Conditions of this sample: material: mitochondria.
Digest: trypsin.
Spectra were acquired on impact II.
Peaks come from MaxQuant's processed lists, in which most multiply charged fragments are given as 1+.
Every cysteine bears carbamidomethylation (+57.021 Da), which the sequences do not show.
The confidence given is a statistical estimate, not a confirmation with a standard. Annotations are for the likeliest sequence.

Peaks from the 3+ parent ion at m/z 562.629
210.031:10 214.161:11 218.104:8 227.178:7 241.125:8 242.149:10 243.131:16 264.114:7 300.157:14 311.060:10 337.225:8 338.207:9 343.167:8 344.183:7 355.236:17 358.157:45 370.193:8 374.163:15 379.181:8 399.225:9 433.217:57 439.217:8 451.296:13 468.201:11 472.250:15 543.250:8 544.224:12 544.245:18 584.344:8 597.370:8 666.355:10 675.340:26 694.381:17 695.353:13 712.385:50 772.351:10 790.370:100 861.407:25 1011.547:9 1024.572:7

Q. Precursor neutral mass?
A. By the relation M = (m/z − 1.00728) × 3, M is 1684.865 Da.

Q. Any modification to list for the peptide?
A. Modifications to report: none.

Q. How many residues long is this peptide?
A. Peptide length = 15 residues.

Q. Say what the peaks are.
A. 242.149 [b2], 300.157 [internal DLA], 337.225 [b3-H2O], 338.207 [b3-NH3], 355.236 [b3], 433.217 [y4], 451.296 [b4-NH3], 544.245 [y5-H2O], 597.370 [b5], 675.340 [y6], 694.381 [b6-H2O], 695.353 [b6-NH3], 712.385 [b6], 772.351 [y7-H2O], 790.370 [y7], 861.407 [y8], 1011.547 [b9]

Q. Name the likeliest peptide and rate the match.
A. {"QILLEDLADIEGNSR": "99%"}

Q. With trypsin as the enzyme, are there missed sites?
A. No missed sites.

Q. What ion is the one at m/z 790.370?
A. The ion y7 accounts for m/z 790.370: the last 7 residues (DIEGNSR), charge 1+.

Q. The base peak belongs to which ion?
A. At m/z 790.370 the ion is y7, which denotes the last 7 residues (DIEGNSR), charge 1+.

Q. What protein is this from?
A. MIOREX complex component 1 (MRX1, P40050), residues 643 to 657.